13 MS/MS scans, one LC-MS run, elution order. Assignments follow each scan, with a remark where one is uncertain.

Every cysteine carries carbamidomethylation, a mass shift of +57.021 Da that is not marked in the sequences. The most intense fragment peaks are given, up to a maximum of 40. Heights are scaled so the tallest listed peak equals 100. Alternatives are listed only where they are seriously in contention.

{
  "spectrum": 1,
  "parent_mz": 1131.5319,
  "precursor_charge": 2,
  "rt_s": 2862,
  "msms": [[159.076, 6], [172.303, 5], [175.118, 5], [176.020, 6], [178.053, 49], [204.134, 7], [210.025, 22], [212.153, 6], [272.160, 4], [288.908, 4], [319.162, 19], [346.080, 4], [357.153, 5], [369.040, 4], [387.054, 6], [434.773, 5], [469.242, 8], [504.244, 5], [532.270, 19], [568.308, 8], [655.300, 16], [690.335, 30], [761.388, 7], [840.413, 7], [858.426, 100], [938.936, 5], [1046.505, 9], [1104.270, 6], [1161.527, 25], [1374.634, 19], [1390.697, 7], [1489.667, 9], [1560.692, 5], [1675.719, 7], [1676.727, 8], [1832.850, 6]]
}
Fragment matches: 204.134 [y2] | 319.162 [y3] | 532.270 [y5] | 690.335 [y7] | 761.388 [y8] | 858.426 [y9] | 1046.505 [y11] | 1161.527 [y12] | 1374.634 [y15] | 1489.667 [y16] | 1560.692 [y17] | 1675.719 [y18] | 159.076 [b2] | 272.160 [b3] | 840.413 [y9-H2O] | 469.242 [b6-H2O] | 568.308 [b7-H2O] | 1676.727 [y18 isotope]
Plausible peptides:
1. SALGTGVDADGGVDSTPAGTNVDGK isolated at M+1 (prob. 0.99)
Explained intensity: 65%
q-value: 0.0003
Order not fixed by the main ion series: S1-A2, G4-V7, G11-V13, S15-T16, G19-T20, N21-V22, G24-K25

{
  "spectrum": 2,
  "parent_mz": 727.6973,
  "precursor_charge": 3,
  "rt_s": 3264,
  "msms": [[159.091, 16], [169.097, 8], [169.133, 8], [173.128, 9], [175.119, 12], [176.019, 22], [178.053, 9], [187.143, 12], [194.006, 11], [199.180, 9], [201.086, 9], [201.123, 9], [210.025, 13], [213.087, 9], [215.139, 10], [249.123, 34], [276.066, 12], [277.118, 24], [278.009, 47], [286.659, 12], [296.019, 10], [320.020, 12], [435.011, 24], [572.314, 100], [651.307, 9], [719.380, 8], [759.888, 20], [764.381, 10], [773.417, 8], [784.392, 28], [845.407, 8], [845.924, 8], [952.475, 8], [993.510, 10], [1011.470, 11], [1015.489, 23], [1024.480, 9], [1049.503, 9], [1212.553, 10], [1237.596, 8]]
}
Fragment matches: 175.119 [y1] | 572.314 [y6] | 286.659 [y6++] | 784.392 [y8] | 1212.553 [y12] | 845.407 [y16++] | 952.475 [y18++] | 277.118 [b2] | 249.123 [a2]
Plausible peptides:
1. FETLQLHVGQENPDPATGAR isolated at M+1 (prob. 0.90)
Explained intensity: 38%
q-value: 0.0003
Order not fixed by the main ion series: F1-E2, T3-L4, Q5-V8, G9-N12, P13-D14, P15-A19

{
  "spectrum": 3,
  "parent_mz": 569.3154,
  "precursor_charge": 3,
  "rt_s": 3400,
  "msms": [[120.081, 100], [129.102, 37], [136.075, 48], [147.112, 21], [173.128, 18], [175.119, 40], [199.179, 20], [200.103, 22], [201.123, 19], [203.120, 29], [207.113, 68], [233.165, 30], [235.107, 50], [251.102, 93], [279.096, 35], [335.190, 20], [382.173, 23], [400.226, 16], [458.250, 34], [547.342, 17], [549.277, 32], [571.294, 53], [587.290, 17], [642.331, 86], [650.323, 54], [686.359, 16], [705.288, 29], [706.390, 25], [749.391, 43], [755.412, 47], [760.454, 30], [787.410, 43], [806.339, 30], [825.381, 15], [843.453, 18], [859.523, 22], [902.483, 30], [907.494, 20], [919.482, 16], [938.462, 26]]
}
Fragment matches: 175.119 [y1] | 549.277 [y4] | 650.323 [y5] | 749.391 [y6] | 919.482 [y8] | 843.453 [b9] | 902.483 [y8-NH3] | 136.075 [Y immonium]
Plausible peptides:
1. GKDVTTALGIVTYNPR isolated at M+1 (prob. 0.90)
Explained intensity: 20%
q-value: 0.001
Order not fixed by the main ion series: G1-L8, Y13-P15

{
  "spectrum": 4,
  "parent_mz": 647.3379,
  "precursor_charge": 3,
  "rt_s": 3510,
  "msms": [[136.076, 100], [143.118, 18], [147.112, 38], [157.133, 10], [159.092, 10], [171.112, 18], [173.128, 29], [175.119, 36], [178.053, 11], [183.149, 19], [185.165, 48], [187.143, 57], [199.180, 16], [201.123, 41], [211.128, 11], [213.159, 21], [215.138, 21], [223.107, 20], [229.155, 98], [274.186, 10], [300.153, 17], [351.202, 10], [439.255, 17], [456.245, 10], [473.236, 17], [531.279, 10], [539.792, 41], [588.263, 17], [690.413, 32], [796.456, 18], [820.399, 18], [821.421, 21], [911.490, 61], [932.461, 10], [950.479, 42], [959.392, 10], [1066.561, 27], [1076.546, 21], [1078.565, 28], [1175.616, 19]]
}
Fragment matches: 147.112 [y1] | 473.236 [y3] | 588.263 [y4] | 911.490 [y7] | 456.245 [y7++] | 820.399 [y13++] | 201.123 [b2] | 173.128 [a2] | 439.255 [internal PLID] | 136.076 [Y immonium]
Plausible peptides:
1. LSVYHAQTQPLIDYYK isolated at M+1 (prob. 0.85)
Explained intensity: 32%
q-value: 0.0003
Order not fixed by the main ion series: L1-S2, Y4-Q9, P10-I12

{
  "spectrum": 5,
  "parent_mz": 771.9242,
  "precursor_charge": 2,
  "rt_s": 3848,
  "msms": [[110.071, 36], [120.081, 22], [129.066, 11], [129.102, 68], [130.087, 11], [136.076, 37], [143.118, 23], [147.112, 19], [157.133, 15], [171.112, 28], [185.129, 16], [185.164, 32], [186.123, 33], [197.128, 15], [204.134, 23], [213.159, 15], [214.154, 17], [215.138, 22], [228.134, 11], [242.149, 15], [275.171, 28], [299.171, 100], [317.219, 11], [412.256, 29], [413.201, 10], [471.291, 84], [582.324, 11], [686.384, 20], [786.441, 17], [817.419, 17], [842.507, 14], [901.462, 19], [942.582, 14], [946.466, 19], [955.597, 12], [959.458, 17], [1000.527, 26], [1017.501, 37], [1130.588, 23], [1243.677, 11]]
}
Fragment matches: 147.112 [y1] | 204.134 [y2] | 275.171 [y3] | 471.291 [y5] | 686.384 [y7] | 817.419 [y8] | 946.466 [y9] | 1017.501 [y10] | 1130.588 [y11] | 1243.677 [y12] | 171.112 [b2] | 299.171 [b3] | 412.256 [b4] | 129.102 [y1-H2O] | 130.087 [y1-NH3] | 186.123 [y2-H2O] | 582.324 [y6-NH3] | 143.118 [a2] | 129.066 [internal AG] | 157.133 [internal LA-CO] | 185.129 [internal LA] | 197.128 [internal PV] | 214.154 [internal QI-CO] | 228.134 [internal VQ] | 242.149 [internal QI]
Plausible peptides:
1. AVQILAEMSQPVAGK isolated at M+1 (prob. 0.99)
Explained intensity: 69%
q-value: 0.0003
Order not fixed by the main ion series: A1-V2, S9-Q10, P11-V12

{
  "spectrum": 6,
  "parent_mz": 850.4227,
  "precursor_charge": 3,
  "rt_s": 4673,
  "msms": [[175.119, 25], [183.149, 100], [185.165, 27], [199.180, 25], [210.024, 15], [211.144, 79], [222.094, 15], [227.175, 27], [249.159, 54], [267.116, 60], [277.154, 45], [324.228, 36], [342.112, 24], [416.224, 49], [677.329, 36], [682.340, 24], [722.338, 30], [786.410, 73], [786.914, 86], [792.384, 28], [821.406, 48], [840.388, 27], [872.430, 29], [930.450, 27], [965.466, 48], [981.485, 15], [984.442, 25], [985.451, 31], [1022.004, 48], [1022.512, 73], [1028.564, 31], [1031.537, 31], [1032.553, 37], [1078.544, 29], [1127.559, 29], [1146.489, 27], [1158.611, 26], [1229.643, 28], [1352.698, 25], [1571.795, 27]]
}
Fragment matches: 1571.795 [y13] | 786.410 [y13++] | 872.430 [y15++] | 965.466 [y17++] | 1022.004 [y18++] | 1078.544 [y19++] | 267.116 [a2] | 324.228 [internal PLL] | 786.914 [y13++ isotope] | 1022.512 [y18++ isotope]
Plausible peptides:
1. MYPLLADGDPVWNDNRTEITVK isolated at M+2 (prob. 0.60)

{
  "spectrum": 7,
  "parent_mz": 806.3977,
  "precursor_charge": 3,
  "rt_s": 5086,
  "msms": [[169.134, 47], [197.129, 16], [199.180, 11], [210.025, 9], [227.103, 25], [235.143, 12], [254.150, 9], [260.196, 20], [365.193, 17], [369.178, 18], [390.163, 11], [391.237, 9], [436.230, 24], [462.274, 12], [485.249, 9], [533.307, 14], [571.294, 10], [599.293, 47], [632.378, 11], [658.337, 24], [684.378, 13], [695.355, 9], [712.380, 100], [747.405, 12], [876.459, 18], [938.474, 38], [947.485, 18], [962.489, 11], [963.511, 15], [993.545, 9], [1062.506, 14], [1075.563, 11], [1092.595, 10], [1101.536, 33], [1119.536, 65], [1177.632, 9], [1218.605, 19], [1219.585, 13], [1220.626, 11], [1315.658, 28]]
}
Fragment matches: 260.196 [y2] | 391.237 [y3] | 462.274 [y4] | 533.307 [y5] | 632.378 [y6] | 747.405 [y7] | 876.459 [y8] | 947.485 [y9] | 1062.506 [y10] | 1119.536 [y11] | 1218.605 [y12] | 1315.658 [y13] | 658.337 [y13++] | 365.193 [b3] | 436.230 [b4] | 599.293 [b5] | 712.380 [b6] | 938.474 [b8] | 1101.536 [b9] | 695.355 [b6-NH3] | 571.294 [a5] | 684.378 [a6] | 169.134 [internal PV-CO] | 197.129 [internal PV] | 227.103 [internal PE] | 254.150 [internal PVG] | 369.178 [internal PVGD] | 390.163 [internal PEY] | 485.249 [internal LHAY]
Plausible peptides:
1. NLHAYIPEYPVGDAEDVAAMIK isolated at M+1 (prob. 0.99)
Explained intensity: 85%
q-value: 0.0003
Order not fixed by the main ion series: N1-H3, P7-E8, I21-K22

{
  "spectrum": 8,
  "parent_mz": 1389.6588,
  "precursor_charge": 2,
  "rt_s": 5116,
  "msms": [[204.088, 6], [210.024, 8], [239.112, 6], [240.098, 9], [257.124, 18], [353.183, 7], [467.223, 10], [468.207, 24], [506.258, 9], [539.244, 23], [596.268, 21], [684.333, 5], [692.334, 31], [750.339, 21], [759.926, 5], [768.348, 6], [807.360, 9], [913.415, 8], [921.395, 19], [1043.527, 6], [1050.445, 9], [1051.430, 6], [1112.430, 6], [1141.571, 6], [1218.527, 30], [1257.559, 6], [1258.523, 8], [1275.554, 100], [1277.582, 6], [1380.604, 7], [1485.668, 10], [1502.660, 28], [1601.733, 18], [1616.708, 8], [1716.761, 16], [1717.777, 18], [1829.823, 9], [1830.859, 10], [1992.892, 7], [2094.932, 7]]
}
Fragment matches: 506.258 [y4] | 692.334 [y6] | 807.360 [y7] | 921.395 [y8] | 1050.445 [y9] | 1218.527 [y11] | 1275.554 [y12] | 1502.660 [y14] | 1601.733 [y15] | 1716.761 [y16] | 1829.823 [y17] | 1992.892 [y18] | 257.124 [b2] | 684.333 [b7] | 1257.559 [y12-H2O] | 1258.523 [y12-NH3] | 1485.668 [y14-NH3] | 239.112 [b2-H2O] | 240.098 [b2-NH3] | 353.183 [b3-NH3] | 467.223 [b4-H2O] | 468.207 [b4-NH3] | 539.244 [b5-NH3] | 596.268 [b6-NH3] | 768.348 [b8-NH3] | 1043.527 [b10-H2O] | 1717.777 [y16 isotope]
Plausible peptides:
1. QQLDAGATYLDVNIGPAENDGEDLMK isolated at M+1 (prob. 0.90)
Explained intensity: 82%
Order not fixed by the main ion series: L3-A7, N13-I14, P16-A17, G21-E22, D23-K26

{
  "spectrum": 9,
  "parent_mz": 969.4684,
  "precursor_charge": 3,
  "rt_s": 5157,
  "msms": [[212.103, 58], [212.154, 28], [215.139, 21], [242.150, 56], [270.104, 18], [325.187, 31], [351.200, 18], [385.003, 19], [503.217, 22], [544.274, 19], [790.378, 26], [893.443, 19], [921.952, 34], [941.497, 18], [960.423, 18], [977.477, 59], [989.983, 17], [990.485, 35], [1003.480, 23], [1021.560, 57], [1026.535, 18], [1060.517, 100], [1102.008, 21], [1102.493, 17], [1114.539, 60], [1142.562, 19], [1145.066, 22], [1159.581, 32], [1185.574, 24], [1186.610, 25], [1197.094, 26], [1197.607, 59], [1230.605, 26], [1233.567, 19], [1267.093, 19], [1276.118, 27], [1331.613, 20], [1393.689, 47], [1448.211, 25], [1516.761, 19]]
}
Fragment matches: 790.378 [y7] | 1003.480 [y9] | 1060.517 [y10] | 1159.581 [y11] | 1230.605 [y12] | 1393.689 [y13] | 1145.066 [y21++] | 1267.093 [y23++] | 1331.613 [y24++] | 503.217 [b4] | 1142.562 [y11-NH3]
Plausible peptides:
1. FPEEN[Deamidated]PWLNAADKYAVGNVVEGCVAR (prob. 0.55)
2. FPEENPWLNAADKYAVGNVVEGCVAR isolated at M+1 (prob. 0.30)

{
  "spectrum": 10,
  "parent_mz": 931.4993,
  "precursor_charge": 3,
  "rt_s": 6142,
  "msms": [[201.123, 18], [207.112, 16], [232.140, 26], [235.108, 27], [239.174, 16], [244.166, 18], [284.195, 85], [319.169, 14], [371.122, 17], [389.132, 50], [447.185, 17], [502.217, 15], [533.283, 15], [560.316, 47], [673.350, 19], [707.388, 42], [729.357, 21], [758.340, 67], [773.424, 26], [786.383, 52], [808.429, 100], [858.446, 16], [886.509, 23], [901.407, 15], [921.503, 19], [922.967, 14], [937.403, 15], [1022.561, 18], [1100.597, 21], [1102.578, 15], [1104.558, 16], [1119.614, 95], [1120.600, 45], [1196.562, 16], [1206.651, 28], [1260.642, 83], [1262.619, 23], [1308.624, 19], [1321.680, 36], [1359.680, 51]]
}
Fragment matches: 232.140 [y2] | 560.316 [y5] | 707.388 [y6] | 808.429 [y7] | 921.503 [y8] | 1022.561 [y9] | 1119.614 [y10] | 1206.651 [y11] | 1321.680 [y12] | 284.195 [b3] | 1102.578 [y10-NH3] | 447.185 [internal PYGE] | 673.350 [internal PYGEIL]
Plausible peptides:
1. LGLVPYGEILGQTEDSPTLTFNTIGR isolated at M+1 (prob. 0.90)
Explained intensity: 43%
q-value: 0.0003
Order not fixed by the main ion series: L1-L3, V4-E14, N22-I24, G25-R26

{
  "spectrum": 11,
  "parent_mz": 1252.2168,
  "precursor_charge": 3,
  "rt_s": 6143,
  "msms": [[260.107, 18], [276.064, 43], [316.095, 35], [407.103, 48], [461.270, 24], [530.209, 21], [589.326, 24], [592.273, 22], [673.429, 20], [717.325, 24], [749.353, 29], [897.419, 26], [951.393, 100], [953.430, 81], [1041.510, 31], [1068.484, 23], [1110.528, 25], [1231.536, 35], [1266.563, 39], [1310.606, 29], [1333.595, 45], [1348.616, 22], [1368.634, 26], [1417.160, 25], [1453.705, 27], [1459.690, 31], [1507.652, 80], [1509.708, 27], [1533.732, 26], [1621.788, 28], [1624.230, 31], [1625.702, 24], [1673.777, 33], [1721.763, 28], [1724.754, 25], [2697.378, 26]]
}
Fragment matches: 461.270 [y4] | 589.326 [y6] | 749.353 [y7] | 1068.484 [y10] | 1231.536 [y11] | 951.393 [b9] | 1266.563 [b12] | 953.430 [y17-H2O++] | 592.273 [internal PAFFE]
Plausible peptides:
1. KGDTDFSAEPAFFESAESLDEFTYDGFCGANLSK isolated at M+2 (prob. 0.60)

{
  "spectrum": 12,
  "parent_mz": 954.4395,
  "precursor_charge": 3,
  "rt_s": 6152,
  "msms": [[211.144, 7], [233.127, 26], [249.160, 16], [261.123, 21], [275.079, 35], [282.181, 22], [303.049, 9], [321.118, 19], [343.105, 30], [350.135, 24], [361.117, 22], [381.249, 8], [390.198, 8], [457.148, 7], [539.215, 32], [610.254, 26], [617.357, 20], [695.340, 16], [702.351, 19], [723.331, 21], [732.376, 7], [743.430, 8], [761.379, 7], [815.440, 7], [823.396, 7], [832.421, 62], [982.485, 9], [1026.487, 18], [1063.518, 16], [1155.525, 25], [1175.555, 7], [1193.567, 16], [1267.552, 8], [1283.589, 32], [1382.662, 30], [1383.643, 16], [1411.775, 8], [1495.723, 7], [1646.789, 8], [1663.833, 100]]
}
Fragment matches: 390.198 [y3] | 617.357 [y5] | 732.376 [y6] | 1026.487 [y8] | 1155.525 [y9] | 1283.589 [y10] | 1382.662 [y11] | 1495.723 [y12] | 1663.833 [y14] | 832.421 [y14++] | 1063.518 [y18++] | 1193.567 [y20++] | 361.117 [b3] | 1646.789 [y14-NH3] | 823.396 [y14-H2O++] | 343.105 [b3-H2O] | 457.148 [b4-H2O] | 211.144 [internal LP] | 233.127 [internal PY-CO] | 261.123 [internal PY] | 275.079 [internal CN] | 282.181 [internal ALP] | 350.135 [internal YDA] | 381.249 [internal PAIV] | 539.215 [internal PYYD] | 723.331 [internal PYYDAL]
Plausible peptides:
1. EACNPYYDALPAIVQEYMDKVNEK isolated at M+1 (prob. 0.90)
2. EACN[Deamidated]PYYDALPAIVQEYMDKVNEK (prob. 0.10)
Explained intensity: 78%
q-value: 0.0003
Order not fixed by the main ion series: E1-C3, P5-Y6, Y7-L10, P11-A12, Y17-M18, K20-V21, N22-K24

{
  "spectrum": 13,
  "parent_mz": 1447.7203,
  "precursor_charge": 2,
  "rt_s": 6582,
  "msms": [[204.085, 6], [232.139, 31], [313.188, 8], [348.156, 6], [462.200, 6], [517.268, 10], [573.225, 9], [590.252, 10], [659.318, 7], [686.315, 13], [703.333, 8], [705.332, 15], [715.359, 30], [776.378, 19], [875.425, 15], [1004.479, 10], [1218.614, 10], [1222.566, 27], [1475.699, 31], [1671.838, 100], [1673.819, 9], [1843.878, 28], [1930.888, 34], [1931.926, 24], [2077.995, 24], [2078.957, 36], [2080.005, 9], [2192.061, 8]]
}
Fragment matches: 232.139 [y2] | 517.268 [y5] | 705.332 [y7] | 776.378 [y8] | 875.425 [y9] | 1004.479 [y10] | 1218.614 [y12] | 1475.699 [y14] | 1671.838 [y16] | 1843.878 [y18] | 1930.888 [y19] | 2077.995 [y20] | 703.333 [b6] | 1222.566 [b11] | 686.315 [b6-NH3] | 348.156 [internal PSY] | 590.252 [internal PSYNQ]
Plausible peptides:
1. IPSYNQLFSGDPVWATLEVAGMGIDGR isolated at M+1 (prob. 0.90)
Explained intensity: 72%
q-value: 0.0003
Order not fixed by the main ion series: I1-Q6, G10-D11, P12-V13, W14-A15, T16-L17, G21-M22, G23-D25, G26-R27

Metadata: The protease used was trypsin. MS instrument: Q Exactive HF.